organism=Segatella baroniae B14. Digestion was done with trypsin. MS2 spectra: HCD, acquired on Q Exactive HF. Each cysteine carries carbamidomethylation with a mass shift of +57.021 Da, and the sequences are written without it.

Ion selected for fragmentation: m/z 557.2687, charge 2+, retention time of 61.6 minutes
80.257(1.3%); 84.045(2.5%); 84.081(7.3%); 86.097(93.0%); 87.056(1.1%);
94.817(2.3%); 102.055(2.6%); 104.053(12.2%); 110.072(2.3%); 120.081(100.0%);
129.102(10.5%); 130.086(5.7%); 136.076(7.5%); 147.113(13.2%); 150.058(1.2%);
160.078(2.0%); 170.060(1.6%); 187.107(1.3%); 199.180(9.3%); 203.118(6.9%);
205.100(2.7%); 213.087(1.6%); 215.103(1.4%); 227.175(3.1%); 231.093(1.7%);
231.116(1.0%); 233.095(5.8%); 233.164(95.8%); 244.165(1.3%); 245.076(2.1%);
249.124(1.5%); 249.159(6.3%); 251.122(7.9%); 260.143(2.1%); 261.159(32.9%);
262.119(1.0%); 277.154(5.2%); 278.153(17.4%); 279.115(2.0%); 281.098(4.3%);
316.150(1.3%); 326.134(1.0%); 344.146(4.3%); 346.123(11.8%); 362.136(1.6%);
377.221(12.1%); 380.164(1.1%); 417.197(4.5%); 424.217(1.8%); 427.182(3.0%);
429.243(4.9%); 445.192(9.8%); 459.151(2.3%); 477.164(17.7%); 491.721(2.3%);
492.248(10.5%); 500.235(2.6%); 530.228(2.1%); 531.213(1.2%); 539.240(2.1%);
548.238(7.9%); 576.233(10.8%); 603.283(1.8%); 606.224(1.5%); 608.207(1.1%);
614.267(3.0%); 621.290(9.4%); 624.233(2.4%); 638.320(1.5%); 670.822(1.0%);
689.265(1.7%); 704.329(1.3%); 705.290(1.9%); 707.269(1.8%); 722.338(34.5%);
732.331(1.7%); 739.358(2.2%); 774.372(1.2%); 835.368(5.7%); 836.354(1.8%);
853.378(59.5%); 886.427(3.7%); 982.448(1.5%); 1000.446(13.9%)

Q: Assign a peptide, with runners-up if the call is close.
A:
1. LFMTEDVMK [secure, 99%]

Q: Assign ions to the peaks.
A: 84.045 is imm(E-H2O) | 84.081 is imm(K-NH3) | 86.097 is imm(L/I) | 102.055 is imm(E) | 104.053 is imm(M) | 120.081 is imm(F) | 129.102 is y1-H2O+ | 130.086 is y1-NH3+ | 147.113 is y1+ | 187.107 is internal DV-CO | 205.100 is internal MT-CO | 215.103 is internal DV | 231.116 is internal VM | 233.095 is internal MT | 233.164 is a2+ | 245.076 is internal ED | 251.122 is internal FM-CO | 260.143 is y2-H2O+ | 261.159 is b2+ | 278.153 is y2+ | 279.115 is internal FM | 326.134 is internal EDV-H2O | 344.146 is internal EDV | 346.123 is internal TED | 362.136 is internal MTE | 377.221 is y3+ | 380.164 is internal FMT | 445.192 is internal TEDV | 477.164 is internal MTED | 491.721 is y8-H2O++ | 492.248 is y4+ | 603.283 is y5-H2O+ | 621.290 is y5+ | 704.329 is y6-H2O+ | 722.338 is y6+ | 835.368 is y7-H2O+ | 836.354 is y7-NH3+ | 853.378 is y7+ | 1000.446 is y8+

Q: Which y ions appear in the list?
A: y1, y2, y3, y4, y5, y6, y7 and y8.

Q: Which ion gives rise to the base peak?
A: The identity of the m/z 120.081 peak is imm(F): the immonium ion of phenylalanine.